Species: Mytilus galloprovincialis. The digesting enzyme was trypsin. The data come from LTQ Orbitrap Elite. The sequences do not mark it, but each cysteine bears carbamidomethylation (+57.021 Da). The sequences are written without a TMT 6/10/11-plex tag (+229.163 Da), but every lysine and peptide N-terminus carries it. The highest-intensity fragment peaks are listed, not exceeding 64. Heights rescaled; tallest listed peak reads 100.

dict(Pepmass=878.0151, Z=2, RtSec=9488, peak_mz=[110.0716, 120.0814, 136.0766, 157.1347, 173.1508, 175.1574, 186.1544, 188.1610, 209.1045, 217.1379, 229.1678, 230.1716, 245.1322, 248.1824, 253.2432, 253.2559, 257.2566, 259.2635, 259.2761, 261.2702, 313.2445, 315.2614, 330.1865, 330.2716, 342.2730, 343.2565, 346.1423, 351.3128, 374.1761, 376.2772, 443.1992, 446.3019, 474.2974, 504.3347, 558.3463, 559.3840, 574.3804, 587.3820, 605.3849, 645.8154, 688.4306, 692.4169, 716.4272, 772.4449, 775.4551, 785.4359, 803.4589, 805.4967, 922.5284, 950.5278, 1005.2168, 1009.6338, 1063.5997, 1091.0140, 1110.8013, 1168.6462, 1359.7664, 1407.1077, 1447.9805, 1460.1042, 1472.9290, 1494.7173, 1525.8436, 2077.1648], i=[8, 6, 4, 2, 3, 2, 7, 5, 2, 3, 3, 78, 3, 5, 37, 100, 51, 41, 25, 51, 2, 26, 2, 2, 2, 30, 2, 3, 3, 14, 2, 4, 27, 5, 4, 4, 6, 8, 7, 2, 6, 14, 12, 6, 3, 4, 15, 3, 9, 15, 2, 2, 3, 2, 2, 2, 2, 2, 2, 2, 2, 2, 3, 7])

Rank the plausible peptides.
IMLESFISTQK
Probability correct: 0.99

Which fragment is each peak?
[(376.2772, "y1"), (504.3347, "y2"), (605.3849, "y3"), (692.4169, "y4"), (805.4967, "y5"), (1168.6462, "y8"), (343.2565, "b1"), (474.2974, "b2"), (587.3820, "b3"), (716.4272, "b4"), (803.4589, "b5"), (950.5278, "b6"), (315.2614, "a1"), (446.3019, "a2"), (559.3840, "a3"), (688.4306, "a4"), (922.5284, "a6"), (374.1761, "int MLE"), (120.0814, "imm(F)"), (230.1716, "tag ion")]

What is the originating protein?
DNA replication licensing factor MCM2 (MGAL_10B053818, A0A8B6EC17), residues 781 to 791; number of other genes with the same peptide: 1.

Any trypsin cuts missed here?
Count: 0.